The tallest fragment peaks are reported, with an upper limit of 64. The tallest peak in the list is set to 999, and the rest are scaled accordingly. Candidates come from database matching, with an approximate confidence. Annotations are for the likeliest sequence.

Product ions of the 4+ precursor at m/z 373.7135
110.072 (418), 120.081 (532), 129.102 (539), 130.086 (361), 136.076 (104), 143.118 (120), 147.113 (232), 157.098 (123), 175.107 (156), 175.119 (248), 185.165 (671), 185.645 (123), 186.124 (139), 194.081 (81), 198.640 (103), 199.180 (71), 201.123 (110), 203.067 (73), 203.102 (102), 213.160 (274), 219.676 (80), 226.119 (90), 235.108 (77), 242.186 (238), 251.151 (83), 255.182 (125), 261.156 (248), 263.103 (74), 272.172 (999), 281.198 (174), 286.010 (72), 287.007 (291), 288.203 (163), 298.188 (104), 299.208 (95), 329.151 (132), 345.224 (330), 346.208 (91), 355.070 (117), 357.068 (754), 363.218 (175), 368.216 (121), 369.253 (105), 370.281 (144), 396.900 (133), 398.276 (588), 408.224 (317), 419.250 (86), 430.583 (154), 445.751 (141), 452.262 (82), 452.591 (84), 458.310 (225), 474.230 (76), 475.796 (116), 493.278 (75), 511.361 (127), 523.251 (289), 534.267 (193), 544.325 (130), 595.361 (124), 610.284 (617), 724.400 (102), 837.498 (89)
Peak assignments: 110.072 -> H immonium, 175.107 -> a2+, 175.119 -> y1+, 203.102 -> b2+, 298.188 -> y5++, 345.224 -> y3+, 363.218 -> y9+++, 396.900 -> y10+++, 419.250 -> y7++, 430.583 -> y11+++, 458.310 -> y4+, 475.796 -> y8++, 493.278 -> internal HLIE, 544.325 -> y9++, 595.361 -> y5+, 837.498 -> y7+
Best hit: TTTTHLIEHLAVR, probability 0.99
Modifications: none
Elemental formula: C65H110N20O20
Calculated monoisotopic mass: 1490.8205 Da
Precursor mass error: +2.9 ppm
Explained intensity: 20%
Precursor neutral mass: 1490.825 Da
Probably mixed in: GKLVLSDFNK [z=3] - 147.113 -> y1+, 186.124 -> b2+, 261.156 -> y2+, 299.208 -> b3+, 398.276 -> b4+, 408.224 -> y3+, 511.361 -> b5+, 523.251 -> y4+, 610.284 -> y5+

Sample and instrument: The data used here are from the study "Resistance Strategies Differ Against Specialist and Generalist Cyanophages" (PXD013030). Proteins were proteolysed with trypsin. Spectra from Q Exactive, fragmentation method HCD.